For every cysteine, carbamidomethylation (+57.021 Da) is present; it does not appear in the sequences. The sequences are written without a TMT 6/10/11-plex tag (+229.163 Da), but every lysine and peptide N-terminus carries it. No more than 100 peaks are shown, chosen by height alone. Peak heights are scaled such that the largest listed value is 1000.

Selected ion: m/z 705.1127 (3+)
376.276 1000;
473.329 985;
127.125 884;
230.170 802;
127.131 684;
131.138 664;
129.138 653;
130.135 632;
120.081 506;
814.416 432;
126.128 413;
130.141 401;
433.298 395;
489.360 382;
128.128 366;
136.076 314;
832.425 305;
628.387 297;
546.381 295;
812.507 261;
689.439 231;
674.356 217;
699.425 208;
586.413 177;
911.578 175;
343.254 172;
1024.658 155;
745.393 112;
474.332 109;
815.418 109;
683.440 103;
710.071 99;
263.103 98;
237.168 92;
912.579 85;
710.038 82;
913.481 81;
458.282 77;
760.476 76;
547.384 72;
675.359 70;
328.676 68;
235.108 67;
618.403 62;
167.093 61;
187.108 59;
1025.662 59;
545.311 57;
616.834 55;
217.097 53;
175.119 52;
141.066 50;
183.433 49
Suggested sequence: LLGN(deam)AIVIVLGHHLGK - 95%
PTMs: deamidation on N4 | Molecular formula: C93[13C]8H171N23[15N]2O23 | Calculated mass: 2112.3189 Da | Precursor error: -1.2 ppm | Bonds covered: 10 of 15 | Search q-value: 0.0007 | Residues whose order the peaks leave open: L2-N4, V9-H12
Fragment matches: y1 at 376.276 | reporter at 127.125 | whole tag at 230.170 | reporter at 127.131 | reporter at 131.138 | reporter at 129.138 | reporter at 130.135 | reporter at 126.128 | reporter at 130.141 | y2 at 433.298 | reporter at 128.128 | b4 at 628.387 | y3 at 546.381 | b6 at 812.507 | b5 at 699.425 | b7 at 911.578 | b1 at 343.254 | b8 at 1024.658 | y4 at 683.440 | b7 isotope at 912.579 | y3 isotope at 547.384 | b8 isotope at 1025.662

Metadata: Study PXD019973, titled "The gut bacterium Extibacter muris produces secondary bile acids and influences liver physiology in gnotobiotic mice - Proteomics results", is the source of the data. Sample source (organism): Mus musculus. Liver lysed in urea/CHAPS buffer, desalted, TMT-10-plex labelled; nano-UPLC (C18, 150 min gradient) on Q Exactive HF; search against mouse UniProt in ProteomeDiscoverer 2.2. The sample: material: liver. The proteins had been digested by trypsin. Acquisition instrument: Q Exactive HF.